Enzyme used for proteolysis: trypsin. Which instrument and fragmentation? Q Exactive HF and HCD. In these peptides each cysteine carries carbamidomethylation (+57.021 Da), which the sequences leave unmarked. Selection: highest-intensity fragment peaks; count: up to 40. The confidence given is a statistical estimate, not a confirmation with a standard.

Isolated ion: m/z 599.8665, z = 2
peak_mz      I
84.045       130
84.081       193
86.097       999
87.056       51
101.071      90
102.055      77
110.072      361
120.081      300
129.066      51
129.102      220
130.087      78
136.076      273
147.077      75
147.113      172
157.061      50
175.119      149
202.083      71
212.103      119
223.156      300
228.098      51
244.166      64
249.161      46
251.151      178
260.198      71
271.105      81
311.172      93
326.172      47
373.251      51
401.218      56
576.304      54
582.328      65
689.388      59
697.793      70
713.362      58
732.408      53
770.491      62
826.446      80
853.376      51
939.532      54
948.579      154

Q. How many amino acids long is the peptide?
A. A total of 10 residues.

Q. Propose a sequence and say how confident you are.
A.
#1 HIGYLELLLK - 0.99

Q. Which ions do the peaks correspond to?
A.
mz,ion
86.097,Imm-L/I
110.072,Imm-H
223.156,a2
136.076,Imm-Y
129.102,y1-H2O
84.081,Imm-K-NH3
251.151,b2
147.113,y1
948.579,y8
84.045,Imm-E-H2O
826.446,b7
130.087,y1-NH3
102.055,Imm-E
260.198,y2
713.362,b6
939.532,b8

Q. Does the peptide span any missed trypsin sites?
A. Zero missed sites.

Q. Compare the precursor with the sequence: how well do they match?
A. A theoretical m/z of 599.8633 puts the error at +5.3 ppm.

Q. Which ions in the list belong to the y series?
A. y1, y2 and y8.

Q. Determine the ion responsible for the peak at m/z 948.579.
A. m/z: 948.579 | Ion: y8 | Description: the last 8 residues (GYLELLLK), charge 1+